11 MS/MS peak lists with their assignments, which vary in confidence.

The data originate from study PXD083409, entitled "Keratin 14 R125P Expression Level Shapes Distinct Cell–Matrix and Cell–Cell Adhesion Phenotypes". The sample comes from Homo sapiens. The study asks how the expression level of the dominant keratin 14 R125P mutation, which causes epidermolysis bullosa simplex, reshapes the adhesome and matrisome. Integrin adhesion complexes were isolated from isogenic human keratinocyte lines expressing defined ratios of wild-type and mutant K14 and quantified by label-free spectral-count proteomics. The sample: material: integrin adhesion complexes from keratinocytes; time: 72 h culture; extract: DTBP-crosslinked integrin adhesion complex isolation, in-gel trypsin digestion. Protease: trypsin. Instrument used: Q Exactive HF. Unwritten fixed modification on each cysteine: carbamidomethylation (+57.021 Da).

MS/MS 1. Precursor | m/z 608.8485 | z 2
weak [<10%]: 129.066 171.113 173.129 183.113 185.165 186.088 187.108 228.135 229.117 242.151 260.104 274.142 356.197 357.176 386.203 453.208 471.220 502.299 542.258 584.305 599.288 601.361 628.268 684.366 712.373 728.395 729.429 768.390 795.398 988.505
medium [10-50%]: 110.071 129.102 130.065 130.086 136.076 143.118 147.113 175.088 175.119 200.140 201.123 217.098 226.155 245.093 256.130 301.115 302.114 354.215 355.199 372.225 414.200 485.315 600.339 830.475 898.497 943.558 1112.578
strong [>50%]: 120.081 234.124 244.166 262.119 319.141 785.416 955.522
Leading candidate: SSVLTQVNQLK
Assignment confidence: strong, 90%
Other candidates: none
Peak identities: 129.102 y1-H2O; 130.086 y1-NH3; 147.113 y1; 256.130 b3-H2O; 274.142 b3; 502.299 y4; 600.339 p-NH3²⁺; 729.429 y6; 830.475 y7; 943.558 y8

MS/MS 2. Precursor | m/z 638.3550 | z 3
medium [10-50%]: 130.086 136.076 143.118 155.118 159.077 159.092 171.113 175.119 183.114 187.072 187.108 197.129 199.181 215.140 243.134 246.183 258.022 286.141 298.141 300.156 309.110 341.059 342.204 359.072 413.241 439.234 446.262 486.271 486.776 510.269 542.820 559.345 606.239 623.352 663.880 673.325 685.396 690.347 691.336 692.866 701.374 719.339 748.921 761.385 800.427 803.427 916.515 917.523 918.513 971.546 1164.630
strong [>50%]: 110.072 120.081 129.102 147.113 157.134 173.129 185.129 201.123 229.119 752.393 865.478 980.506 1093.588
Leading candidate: VALM(ox)LGVEIHVNVEFVK
Assignment confidence: moderate, 75%
Other candidates: none
Peak identities: 110.072 imm(H); 120.081 imm(F); 129.102 y1-H2O; 130.086 y1-NH3; 143.118 a2; 147.113 y1; 171.113 b2; 197.129 y3²⁺; 246.183 y2; 286.141 internal GVE; 342.204 internal VEI; 486.271 y8²⁺; 486.776 y8²⁺ 13C; 542.820 y9²⁺; 752.393 b14-NH3²⁺; 971.546 y8

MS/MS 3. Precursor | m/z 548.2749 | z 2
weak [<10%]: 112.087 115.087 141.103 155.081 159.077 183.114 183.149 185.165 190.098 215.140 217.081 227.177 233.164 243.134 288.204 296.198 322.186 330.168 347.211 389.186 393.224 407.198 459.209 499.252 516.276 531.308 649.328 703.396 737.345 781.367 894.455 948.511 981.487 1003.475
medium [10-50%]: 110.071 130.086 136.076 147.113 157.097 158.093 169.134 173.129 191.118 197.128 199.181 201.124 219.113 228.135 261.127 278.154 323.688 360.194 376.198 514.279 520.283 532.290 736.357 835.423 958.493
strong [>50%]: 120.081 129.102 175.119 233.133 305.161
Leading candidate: M(ox)LVSEIEMK
Assignment confidence: very strong, 99%
Other candidates: none
Peak identities: 129.102 y1-H2O; 130.086 y1-NH3; 147.113 y1; 197.128 b2-CH4SO; 233.133 a2; 261.127 b2; 278.154 y2; 296.198 b3-CH4SO; 330.168 internal SEI; 360.194 b3; 389.186 y3-H2O; 407.198 y3; 459.209 internal SEIE; 516.276 p-CH4SO²⁺; 520.283 y4; 649.328 y5; 736.357 y6; 835.423 y7; 948.511 y8

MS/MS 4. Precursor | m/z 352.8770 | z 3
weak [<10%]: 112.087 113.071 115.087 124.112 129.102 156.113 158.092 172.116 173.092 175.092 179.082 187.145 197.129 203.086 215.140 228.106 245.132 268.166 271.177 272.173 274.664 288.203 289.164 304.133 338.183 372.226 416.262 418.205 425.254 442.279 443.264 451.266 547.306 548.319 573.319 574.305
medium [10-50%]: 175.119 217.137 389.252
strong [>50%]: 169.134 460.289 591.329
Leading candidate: IKLNGLENR
Assignment confidence: strong, 90%
Other candidates: none
Peak identities: 112.087 imm(R-NH3); 158.092 y1-NH3; 169.134 b3-H2O²⁺; 175.119 y1; 289.164 y2; 418.205 y3

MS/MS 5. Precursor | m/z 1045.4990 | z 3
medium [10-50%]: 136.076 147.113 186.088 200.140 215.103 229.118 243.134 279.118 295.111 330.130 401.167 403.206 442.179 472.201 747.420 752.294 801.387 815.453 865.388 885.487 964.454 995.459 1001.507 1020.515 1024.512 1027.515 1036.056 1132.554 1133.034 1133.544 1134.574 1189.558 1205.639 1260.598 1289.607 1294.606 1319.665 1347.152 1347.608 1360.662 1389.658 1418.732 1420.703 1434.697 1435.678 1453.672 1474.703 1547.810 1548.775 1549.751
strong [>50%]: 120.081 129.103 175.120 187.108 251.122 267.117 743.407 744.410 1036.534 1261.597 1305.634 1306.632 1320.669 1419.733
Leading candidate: DVDAAYM(ox)NKVELEAKVDALM(ox)DEINFMK
Assignment confidence: very weak, 35%
Other candidates: DVDAAYMNKVELEAKVDALM(ox)DEINFM(ox)K (very weak, 15%); DVDAAYM(ox)NKVELEAKVDALMDEINFM(ox)K (very weak, 10%)
Peak identities (top candidate): 120.081 imm(F); 129.103 y1-H2O; 136.076 imm(Y); 147.113 y1; 187.108 a2; 215.103 b2; 330.130 b3; 401.167 b4; 472.201 b5; 1289.607 b23-H2O²⁺

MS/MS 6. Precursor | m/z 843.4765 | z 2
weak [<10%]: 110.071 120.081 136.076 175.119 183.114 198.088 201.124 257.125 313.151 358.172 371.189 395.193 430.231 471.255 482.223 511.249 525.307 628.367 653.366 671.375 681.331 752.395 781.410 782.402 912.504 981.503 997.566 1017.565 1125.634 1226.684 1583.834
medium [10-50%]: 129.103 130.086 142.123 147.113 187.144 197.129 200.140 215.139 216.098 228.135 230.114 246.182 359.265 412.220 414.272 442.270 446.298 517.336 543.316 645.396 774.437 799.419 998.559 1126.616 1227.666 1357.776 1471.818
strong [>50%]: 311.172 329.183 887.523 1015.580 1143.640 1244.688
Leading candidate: ITNLTQQLEQASIVK
Assignment confidence: very strong, 99%
Other candidates: none
Peak identities: 129.103 y1-H2O; 130.086 y1-NH3; 147.113 y1; 183.114 internal SI-H2O; 187.144 a2; 197.129 b2-H2O; 198.088 internal TN-H2O; 200.140 internal NL-CO; 201.124 internal SI; 215.139 b2; 216.098 internal TN; 228.135 internal NL; 230.114 internal TQ; 246.182 y2; 257.125 internal QQ; 311.172 b3-H2O; 329.183 b3; 358.172 internal TQQ; 359.265 y3; 414.272 a4; 430.231 internal TNLT; 442.270 b4; 446.298 y4; 471.255 internal LTQQ; 517.336 y5; 525.307 b5-H2O; 543.316 b5; 628.367 y6-NH3; 645.396 y6; 653.366 b6-H2O; 671.375 b6; 774.437 y7; 782.402 b7-NH3; 887.523 y8; 997.566 y9-H2O; 998.559 y9-NH3; 1015.580 y9; 1125.634 y10-H2O; 1126.616 y10-NH3; 1143.640 y10; 1226.684 y11-H2O; 1227.666 y11-NH3; 1244.688 y11; 1357.776 y12; 1471.818 y13

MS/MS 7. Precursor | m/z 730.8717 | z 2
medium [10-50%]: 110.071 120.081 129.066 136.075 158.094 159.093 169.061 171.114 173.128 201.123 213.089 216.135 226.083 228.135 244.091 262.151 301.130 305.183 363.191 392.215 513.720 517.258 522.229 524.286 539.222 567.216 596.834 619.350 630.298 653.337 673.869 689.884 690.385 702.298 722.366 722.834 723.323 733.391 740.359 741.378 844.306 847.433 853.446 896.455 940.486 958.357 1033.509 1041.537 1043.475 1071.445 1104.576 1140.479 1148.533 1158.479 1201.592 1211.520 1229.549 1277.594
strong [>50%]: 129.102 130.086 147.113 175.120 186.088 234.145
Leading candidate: ENLGWQKLESEK
Assignment confidence: strong, 85%
Other candidates: none
Peak identities: 129.102 y1-H2O; 130.086 y1-NH3; 147.113 y1; 159.093 imm(W); 226.083 b2-H2O; 244.091 b2; 363.191 y3; 524.286 y8²⁺; 722.366 p-NH3²⁺; 1104.576 y9

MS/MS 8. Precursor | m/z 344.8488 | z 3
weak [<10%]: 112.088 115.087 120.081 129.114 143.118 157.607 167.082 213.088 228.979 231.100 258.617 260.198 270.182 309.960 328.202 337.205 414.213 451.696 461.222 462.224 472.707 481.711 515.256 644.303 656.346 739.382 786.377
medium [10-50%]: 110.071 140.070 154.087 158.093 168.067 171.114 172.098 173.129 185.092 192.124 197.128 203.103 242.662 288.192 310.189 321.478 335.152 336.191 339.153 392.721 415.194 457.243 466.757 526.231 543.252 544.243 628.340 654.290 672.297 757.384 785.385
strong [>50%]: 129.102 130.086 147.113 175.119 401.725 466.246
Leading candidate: TEEREQIK
Assignment confidence: very strong, 99%
Other candidates: none
Peak identities: 112.088 imm(R-NH3); 129.102 y1-H2O; 129.114 imm(R); 130.086 y1-NH3; 147.113 y1; 203.103 a2; 213.088 b2-H2O; 231.100 b2; 260.198 y2; 328.202 y5-H2O²⁺; 337.205 y5²⁺; 392.721 y6-H2O²⁺; 401.725 y6²⁺; 414.213 internal REQ; 415.194 internal EER; 457.243 y7-H2O²⁺; 466.246 y7²⁺; 543.252 internal EREQ

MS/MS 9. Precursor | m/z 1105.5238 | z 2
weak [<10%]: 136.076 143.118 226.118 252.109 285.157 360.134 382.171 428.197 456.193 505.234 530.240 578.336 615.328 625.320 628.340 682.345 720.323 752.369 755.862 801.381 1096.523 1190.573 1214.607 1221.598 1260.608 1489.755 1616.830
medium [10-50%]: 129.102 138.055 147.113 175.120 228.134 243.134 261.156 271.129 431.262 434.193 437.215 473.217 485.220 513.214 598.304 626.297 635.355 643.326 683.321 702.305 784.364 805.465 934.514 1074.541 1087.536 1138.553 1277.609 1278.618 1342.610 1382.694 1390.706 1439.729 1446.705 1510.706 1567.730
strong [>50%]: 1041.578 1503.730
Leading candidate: GIGMGNIGPAGM(ox)GM(ox)EGIGFGINK
Assignment confidence: very strong, 98%
Other candidates: none
Peak identities: 129.102 y1-H2O; 143.118 a2; 147.113 y1; 226.118 internal GPA; 228.134 b3; 261.156 y2; 285.157 internal GNI; 360.134 internal GMGN; 431.262 y4; 513.214 b6-NH3; 530.240 b6; 578.336 y5; 615.328 a7; 625.320 b7-H2O; 626.297 b7-NH3; 635.355 y6; 643.326 b7; 682.345 b8-H2O; 683.321 b8-NH3; 752.369 y16-CH4SO²⁺; 755.862 y15²⁺; 784.364 y16²⁺; 805.465 y8; 934.514 y9; 1096.523 p-H2O²⁺; 1138.553 y11; 1221.598 y12-CH4SO; 1278.618 y13-CH4SO; 1342.610 y13; 1446.705 y15-CH4SO; 1503.730 y16-CH4SO; 1510.706 y15; 1567.730 y16

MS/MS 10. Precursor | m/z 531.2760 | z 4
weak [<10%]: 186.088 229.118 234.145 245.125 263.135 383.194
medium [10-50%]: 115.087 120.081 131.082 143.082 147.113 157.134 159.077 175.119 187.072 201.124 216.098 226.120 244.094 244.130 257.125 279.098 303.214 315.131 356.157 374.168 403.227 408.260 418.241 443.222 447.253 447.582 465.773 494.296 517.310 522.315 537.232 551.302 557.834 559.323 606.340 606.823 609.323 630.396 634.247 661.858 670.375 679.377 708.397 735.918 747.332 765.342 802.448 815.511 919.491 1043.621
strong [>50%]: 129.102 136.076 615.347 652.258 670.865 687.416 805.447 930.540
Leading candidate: TGSQYDIQDAIDKGLVDRK
Assignment confidence: very strong, 99%
Other candidates: none
Peak identities: 129.102 y1-H2O; 131.082 a2; 136.076 imm(Y); 147.113 y1; 159.077 b2; 187.072 internal DA; 201.124 internal DI-CO; 216.098 internal SQ; 229.118 internal DI; 244.094 internal QD; 244.130 internal DK; 279.098 internal YD; 303.214 y2; 315.131 internal QDA; 356.157 b4-H2O; 374.168 b4; 408.260 y7²⁺; 418.241 y3; 465.773 y8²⁺; 517.310 y4; 522.315 y9²⁺; 537.232 b5; 557.834 y10²⁺; 606.340 y11-H2O²⁺; 615.347 y11²⁺; 630.396 y5; 634.247 b6-H2O; 652.258 b6; 670.865 y12-NH3²⁺; 679.377 y12²⁺; 687.416 y6; 735.918 y13²⁺; 747.332 b7-H2O; 765.342 b7; 815.511 y7; 930.540 y8; 1043.621 y9

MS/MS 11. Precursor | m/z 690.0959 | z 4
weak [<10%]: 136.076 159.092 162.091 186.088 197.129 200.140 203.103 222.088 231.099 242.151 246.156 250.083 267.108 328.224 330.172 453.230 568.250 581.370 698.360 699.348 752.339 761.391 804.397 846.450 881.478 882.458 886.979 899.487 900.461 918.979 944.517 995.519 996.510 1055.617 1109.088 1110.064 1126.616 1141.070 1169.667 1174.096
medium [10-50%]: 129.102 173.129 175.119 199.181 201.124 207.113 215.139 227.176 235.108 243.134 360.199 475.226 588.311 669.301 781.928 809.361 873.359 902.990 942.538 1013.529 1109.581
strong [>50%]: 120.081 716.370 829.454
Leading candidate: FSLETEVDLRKPLENLGM(ox)TDMFR
Assignment confidence: strong, 90%
Other candidates: none
Peak identities: 120.081 imm(F); 175.119 y1; 207.113 a2; 235.108 b2; 453.230 y3; 568.250 y4; 669.301 y5; 752.339 y6-CH4SO; 809.361 y7-CH4SO; 829.454 b14²⁺; 873.359 y7; 886.979 y15-CH4SO²⁺; 918.979 y15²⁺; 1141.070 y19²⁺